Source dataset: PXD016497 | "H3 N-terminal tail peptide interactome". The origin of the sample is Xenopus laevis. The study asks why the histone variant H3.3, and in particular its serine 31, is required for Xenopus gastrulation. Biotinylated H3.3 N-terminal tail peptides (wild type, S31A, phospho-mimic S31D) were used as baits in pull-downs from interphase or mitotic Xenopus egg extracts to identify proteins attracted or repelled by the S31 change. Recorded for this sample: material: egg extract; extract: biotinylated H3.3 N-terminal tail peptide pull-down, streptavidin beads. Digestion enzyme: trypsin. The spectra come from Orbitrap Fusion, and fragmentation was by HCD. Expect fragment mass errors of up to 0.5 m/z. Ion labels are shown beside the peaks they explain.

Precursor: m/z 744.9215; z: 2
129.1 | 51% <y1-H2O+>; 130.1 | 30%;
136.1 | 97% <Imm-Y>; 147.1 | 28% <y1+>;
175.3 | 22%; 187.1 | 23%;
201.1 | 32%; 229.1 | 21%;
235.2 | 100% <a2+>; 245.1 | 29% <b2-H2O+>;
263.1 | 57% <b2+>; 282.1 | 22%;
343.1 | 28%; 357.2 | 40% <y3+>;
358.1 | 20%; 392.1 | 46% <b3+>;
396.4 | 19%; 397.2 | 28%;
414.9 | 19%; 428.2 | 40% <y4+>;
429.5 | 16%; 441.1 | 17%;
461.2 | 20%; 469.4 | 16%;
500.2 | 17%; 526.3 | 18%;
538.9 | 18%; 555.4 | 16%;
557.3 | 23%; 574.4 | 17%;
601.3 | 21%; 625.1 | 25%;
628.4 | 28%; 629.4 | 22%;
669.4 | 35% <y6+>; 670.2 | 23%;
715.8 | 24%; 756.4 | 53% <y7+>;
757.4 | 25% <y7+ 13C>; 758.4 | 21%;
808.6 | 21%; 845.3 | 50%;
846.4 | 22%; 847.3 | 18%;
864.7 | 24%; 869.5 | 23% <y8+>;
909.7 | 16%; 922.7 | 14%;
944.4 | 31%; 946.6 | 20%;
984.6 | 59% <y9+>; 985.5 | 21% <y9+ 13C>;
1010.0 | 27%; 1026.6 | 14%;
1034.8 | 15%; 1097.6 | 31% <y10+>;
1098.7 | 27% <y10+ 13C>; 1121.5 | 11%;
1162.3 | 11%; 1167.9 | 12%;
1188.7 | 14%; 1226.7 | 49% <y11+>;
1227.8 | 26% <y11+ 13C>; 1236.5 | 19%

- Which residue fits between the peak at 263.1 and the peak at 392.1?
  The gap comes to 129.0. The residue that fits is glutamate (E), residue mass 129.0.

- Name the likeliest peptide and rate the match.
  VYELDISLQAPLK
Posterior probability: 99%